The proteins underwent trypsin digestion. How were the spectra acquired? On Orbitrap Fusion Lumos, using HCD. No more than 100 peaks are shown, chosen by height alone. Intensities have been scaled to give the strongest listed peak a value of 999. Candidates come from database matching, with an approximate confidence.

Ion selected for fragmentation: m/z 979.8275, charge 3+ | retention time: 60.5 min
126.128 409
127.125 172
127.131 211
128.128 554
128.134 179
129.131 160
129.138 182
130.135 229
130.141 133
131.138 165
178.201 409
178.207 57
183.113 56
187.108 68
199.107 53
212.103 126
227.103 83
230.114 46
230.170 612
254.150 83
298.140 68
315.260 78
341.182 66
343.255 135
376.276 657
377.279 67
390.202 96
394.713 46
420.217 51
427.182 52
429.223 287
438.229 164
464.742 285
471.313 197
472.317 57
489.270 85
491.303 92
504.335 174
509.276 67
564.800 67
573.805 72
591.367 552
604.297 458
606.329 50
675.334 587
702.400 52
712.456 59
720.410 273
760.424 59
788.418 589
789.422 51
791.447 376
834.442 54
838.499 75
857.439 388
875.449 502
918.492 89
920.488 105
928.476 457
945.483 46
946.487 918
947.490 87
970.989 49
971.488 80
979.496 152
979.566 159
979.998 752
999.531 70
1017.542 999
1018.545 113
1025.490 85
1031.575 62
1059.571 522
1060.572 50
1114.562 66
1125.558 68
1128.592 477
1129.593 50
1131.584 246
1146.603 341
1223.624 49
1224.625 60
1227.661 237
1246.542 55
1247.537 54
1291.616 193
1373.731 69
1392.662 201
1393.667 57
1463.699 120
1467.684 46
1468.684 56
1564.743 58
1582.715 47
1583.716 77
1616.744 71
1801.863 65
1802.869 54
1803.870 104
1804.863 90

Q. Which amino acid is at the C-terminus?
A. Lysine, written K.

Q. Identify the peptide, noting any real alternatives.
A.
1. [+229.1629]-C[+57.0215]VDALSAISVQTATC[+57.0215]NPEAESQK[+229.1629]	99%

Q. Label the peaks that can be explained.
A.
126.128	reporter
127.125	reporter
127.131	reporter
128.128	reporter
128.134	reporter
129.131	reporter
129.138	reporter
130.135	reporter
130.141	reporter
131.138	reporter
187.108	internal-SV
199.107	internal-PE-CO
212.103	internal-NP
227.103	internal-PE
230.114	internal-QT
230.170	cleaved tag
298.140	internal-PEA
376.276	y1
377.279	y1 13C
390.202	b1
427.182	internal-PEAE
489.270	b2
504.335	y2
509.276	y7^2
591.367	y3
604.297	b3
675.334	b4
702.400	y4-H2O
720.410	y4
760.424	a5
788.418	b5
789.422	b5 13C
791.447	y5
857.439	b6-H2O
875.449	b6
918.492	a7
920.488	y6
928.476	b7-H2O
946.487	b7
947.490	b7 13C
999.531	y7-H2O
1017.542	y7
1018.545	y7 13C
1031.575	a8
1059.571	b8
1060.572	b8 13C
1114.562	y8-NH3
1128.592	b9-H2O
1129.593	b9-H2O 13C
1131.584	y8
1146.603	b9
1227.661	b10-H2O
1291.616	y9
1373.731	b11
1392.662	y10
1393.667	y10 13C
1463.699	y11
1564.743	y12

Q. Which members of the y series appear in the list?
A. y1, y2, y3, y4, y5, y6, y7, y8, y9, y10, y11 and y12.

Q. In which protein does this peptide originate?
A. Macrophage mannose receptor 1 (Mrc1, Q61830), residues 35 to 57.

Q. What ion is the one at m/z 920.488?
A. Peak m/z 920.488 -> y6: the last 6 residues (EAESQK), charge 1+.

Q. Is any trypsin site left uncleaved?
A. No, none.